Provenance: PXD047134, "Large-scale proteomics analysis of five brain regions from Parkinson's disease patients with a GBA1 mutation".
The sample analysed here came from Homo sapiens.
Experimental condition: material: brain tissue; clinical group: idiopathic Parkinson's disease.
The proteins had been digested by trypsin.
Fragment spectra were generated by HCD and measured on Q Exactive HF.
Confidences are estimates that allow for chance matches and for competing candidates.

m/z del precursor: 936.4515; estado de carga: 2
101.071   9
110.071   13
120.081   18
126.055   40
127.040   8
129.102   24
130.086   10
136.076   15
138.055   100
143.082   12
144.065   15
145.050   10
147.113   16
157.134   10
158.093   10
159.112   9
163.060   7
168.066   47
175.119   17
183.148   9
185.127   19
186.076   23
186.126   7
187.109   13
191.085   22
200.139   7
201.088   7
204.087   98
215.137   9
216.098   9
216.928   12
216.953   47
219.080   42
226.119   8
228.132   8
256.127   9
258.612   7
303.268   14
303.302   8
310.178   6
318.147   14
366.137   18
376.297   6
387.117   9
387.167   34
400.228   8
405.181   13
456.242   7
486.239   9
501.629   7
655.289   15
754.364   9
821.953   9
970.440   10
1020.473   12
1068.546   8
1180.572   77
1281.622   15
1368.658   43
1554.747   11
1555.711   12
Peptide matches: {"SMVSVSTPISEVYESEK": "confident"}
Molecular formula: C80H130N18O31S
Calculated monoisotopic mass: 1870.8870 Da
Precursor error: +0.8 ppm
Backbone bonds with an ion: 10 of 16
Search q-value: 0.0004
Peak identities:
y1	147.113
y5	655.289
y6	754.364
y8	970.440
y10	1180.572
y11	1281.622
y12	1368.658
y14	1554.747
b2	219.080
b3	318.147
b4	405.181
y1-H2O	129.102
y1-NH3	130.086
b4-H2O	387.167
b5-H2O	486.239
a2	191.085
Y immonium	136.076